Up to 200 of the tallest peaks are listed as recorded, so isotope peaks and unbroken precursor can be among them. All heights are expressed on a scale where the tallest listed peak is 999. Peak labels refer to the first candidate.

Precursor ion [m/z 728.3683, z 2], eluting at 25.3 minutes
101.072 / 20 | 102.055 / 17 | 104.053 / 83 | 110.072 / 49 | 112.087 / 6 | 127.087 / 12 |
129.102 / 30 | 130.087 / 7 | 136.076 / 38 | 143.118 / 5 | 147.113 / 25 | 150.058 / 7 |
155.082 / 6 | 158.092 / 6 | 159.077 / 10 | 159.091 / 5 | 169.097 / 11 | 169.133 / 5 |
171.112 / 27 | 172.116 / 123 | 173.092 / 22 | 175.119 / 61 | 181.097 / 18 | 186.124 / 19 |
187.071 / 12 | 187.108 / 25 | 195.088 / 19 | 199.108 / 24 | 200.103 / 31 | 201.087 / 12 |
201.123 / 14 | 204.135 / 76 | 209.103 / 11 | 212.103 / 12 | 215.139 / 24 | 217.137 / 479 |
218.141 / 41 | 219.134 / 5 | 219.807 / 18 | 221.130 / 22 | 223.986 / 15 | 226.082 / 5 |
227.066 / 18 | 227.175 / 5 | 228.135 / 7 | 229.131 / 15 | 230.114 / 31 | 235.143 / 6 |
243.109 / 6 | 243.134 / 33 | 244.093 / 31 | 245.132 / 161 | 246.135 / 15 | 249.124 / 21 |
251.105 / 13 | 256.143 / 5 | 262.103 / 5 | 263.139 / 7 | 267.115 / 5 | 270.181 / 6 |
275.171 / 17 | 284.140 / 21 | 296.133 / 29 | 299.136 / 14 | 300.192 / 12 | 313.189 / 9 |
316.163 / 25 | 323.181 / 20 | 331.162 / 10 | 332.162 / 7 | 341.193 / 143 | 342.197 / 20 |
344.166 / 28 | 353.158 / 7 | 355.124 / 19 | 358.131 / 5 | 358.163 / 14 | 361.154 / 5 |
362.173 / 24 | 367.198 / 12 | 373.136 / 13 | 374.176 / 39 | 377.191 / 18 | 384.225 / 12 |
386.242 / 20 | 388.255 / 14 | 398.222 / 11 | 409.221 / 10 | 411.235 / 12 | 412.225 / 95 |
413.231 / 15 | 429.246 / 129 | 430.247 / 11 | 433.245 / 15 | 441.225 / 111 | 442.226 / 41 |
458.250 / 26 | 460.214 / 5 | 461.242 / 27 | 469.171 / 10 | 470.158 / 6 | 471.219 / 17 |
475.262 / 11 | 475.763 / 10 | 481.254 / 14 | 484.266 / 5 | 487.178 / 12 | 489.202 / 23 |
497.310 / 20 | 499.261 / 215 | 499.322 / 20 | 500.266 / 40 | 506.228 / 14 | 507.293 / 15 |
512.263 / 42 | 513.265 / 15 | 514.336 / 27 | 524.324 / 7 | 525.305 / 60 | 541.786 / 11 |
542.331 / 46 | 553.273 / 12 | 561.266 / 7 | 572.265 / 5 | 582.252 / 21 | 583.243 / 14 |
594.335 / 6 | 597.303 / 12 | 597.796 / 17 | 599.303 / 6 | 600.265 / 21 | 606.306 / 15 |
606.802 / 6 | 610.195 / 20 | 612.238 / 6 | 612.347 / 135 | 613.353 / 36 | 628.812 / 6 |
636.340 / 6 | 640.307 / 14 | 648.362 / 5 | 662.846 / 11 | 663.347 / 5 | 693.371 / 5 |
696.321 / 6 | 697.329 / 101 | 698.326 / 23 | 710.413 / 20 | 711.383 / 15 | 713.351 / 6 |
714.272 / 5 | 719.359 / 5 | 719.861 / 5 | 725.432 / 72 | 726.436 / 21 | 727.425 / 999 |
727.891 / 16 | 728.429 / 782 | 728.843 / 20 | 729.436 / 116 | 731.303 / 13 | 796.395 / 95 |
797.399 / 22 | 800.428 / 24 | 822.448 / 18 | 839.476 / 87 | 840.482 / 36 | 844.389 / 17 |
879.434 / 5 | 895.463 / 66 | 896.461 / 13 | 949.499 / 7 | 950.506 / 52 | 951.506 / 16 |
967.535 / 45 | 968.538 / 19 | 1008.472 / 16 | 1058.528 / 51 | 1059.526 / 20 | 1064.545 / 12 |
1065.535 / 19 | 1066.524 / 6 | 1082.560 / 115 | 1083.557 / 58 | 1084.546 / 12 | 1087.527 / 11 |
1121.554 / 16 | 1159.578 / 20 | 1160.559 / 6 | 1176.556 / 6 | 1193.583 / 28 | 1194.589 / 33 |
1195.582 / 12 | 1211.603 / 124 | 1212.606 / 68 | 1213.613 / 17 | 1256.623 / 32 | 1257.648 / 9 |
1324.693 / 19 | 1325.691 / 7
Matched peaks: 101.072 -> imm. Q; 102.055 -> imm. E; 104.053 -> imm. M; 110.072 -> imm. H; 129.102 -> y1-H2O; 130.087 -> y1-NH3; 147.113 -> y1; 159.077 -> int. SA; 186.124 -> y2-H2O; 187.108 -> y2-NH3; 195.088 -> int. HG; 201.123 -> int. IS; 204.135 -> y2; 209.103 -> int. AH; 215.139 -> int. LE-CO; 217.137 -> a2; 218.141 -> a2 M+1; 227.175 -> int. LI; 228.135 -> int. NL; 243.109 -> int. QN; 243.134 -> int. LE; 244.093 -> int. DQ; 245.132 -> b2; 246.135 -> b2 M+1; 296.133 -> int. SAH; 323.181 -> y3-H2O; 341.193 -> y3; 342.197 -> y3 M+1; 353.158 -> int. SAHG; 355.124 -> int. EDQ-H2O; 358.163 -> int. LED; 373.136 -> int. EDQ; 374.176 -> b3; 409.221 -> int. ISAH; 411.235 -> y8-H2O 2+; 471.219 -> int. DQNL; 475.262 -> y9-H2O 2+; 475.763 -> y9-H2O 2+ M+1; 481.254 -> y5-H2O; 484.266 -> y9 2+; 487.178 -> int. EDQN; 489.202 -> b4; 499.261 -> y5; 500.266 -> y5 M+1; 541.786 -> y10 2+; 594.335 -> y6-H2O; 597.303 -> y11-H2O 2+; 597.796 -> y11-NH3 2+; 606.306 -> y11 2+; 606.802 -> y11 2+ M+1; 612.347 -> y6; 613.353 -> y6 M+1; 662.846 -> y12 2+; 663.347 -> y12 2+ M+1; 714.272 -> b6-NH3; 719.359 -> precursor-H2O 2+; 719.861 -> precursor-NH3 2+; 725.432 -> y7; 726.436 -> y7 M+1; 731.303 -> b6; 822.448 -> y8-NH3; 839.476 -> y8; 840.482 -> y8 M+1; 844.389 -> b7; 950.506 -> y9-NH3; 951.506 -> y9-NH3 M+1; 967.535 -> y9; 968.538 -> y9 M+1; 1064.545 -> y10-H2O; 1065.535 -> y10-NH3; 1082.560 -> y10; 1083.557 -> y10 M+1; 1193.583 -> y11-H2O; 1194.589 -> y11-H2O M+1; 1195.582 -> y11-H2O M+2; 1211.603 -> y11; 1212.606 -> y11 M+1; 1213.613 -> y11 M+2; 1324.693 -> y12; 1325.691 -> y12 M+1
Candidate sequences: {"MLEDQNLISAHGK": 0.99}
Elemental formula: C61H102N18O21S | Monoisotopic mass: 1454.7188 Da | Mass error: +2.3 ppm | Intensity explained: 41% | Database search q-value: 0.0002 | Observed mass: 1454.722 Da | Order not fixed by the main ion series: S9-A10

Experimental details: Proteins were cut into peptides with trypsin. Spectra were acquired on Q Exactive.